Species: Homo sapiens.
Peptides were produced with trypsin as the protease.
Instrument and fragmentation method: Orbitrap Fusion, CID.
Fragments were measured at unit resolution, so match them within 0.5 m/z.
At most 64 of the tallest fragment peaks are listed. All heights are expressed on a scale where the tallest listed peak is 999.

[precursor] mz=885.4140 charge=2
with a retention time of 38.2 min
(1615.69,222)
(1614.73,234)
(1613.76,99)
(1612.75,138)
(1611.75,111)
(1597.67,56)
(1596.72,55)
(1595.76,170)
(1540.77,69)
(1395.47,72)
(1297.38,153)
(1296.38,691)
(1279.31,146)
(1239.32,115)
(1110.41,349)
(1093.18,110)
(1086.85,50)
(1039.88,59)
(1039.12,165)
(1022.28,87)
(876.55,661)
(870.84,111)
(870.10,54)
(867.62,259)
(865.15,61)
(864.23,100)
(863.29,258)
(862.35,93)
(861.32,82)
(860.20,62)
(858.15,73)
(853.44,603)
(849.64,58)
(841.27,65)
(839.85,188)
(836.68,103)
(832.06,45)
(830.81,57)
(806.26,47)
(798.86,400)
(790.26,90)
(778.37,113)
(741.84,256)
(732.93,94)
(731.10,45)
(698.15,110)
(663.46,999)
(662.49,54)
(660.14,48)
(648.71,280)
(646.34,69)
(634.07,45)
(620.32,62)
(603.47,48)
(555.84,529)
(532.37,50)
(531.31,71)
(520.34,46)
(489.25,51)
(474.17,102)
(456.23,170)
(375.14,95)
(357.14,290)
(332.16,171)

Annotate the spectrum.
y3 at 663.46 | y9 at 1296.38 | precursor-H2O^2 at 876.55 | y7^2 at 555.84 | y12^2 at 798.86 | y7 at 1110.41 | b3-H2O at 357.14 | y9^2 at 648.71 | a8 at 863.29 | y11^2 at 741.84 | b4-H2O at 456.23 | b12 at 1595.76 | y9 iso1 at 1297.38 | y8 at 1239.32 | y4 at 778.37 | y10^2 at 698.15 | b4 at 474.17 | b3 at 375.14 | y11-H2O^2 at 732.93 | y5-NH3 at 862.35 | y6-NH3 at 1022.28 | y5-H2O at 861.32 | y10 at 1395.47 | b5 at 531.31 | y3-NH3 at 646.34 | y8^2 at 620.32 | b6 at 660.14 | y6^2 at 520.34 | b7 at 731.10

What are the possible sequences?
1. (+42.01)-MNSVGEAC(+57.02)TDMK(+229.16)R | high

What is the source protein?
TP53-regulated inhibitor of apoptosis 1 (TRIAP1, O43715), residues 1 to 13.